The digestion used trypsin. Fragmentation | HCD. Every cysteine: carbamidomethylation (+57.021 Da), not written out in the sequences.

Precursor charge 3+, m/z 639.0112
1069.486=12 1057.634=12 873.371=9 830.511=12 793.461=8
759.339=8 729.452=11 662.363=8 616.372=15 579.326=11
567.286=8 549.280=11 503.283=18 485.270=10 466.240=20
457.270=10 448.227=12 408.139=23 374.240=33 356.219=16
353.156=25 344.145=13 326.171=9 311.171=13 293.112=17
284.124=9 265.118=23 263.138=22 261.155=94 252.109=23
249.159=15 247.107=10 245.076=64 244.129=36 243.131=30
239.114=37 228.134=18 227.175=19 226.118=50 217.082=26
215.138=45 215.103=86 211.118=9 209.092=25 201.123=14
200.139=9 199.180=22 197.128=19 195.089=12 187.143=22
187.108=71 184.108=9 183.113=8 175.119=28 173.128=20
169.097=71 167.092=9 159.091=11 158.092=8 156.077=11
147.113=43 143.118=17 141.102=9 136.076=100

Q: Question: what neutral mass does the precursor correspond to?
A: Result 1914.012 Da; calc: (m/z − 1.00728) × 3.

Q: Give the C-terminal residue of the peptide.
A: K = lysine.

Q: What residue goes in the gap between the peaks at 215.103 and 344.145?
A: The interval measures 129.042 and matches glutamate (E), residue mass 129.043.

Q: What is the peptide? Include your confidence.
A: VDEYITHNLTLLEINK (99%)

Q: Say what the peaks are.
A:
imm(Y)	136.076
y2	261.155
b2	215.103
a2	187.108
y1	147.113
y2-NH3	244.129
y3	374.240
int. THN	353.156
int. DEY	408.139
int. ITHN	466.240
y4	503.283
y6-H2O++	356.219
y5	616.372
b3	344.145
y9	1057.634
y6	729.452
int. TLLE	457.270
y4-H2O	485.270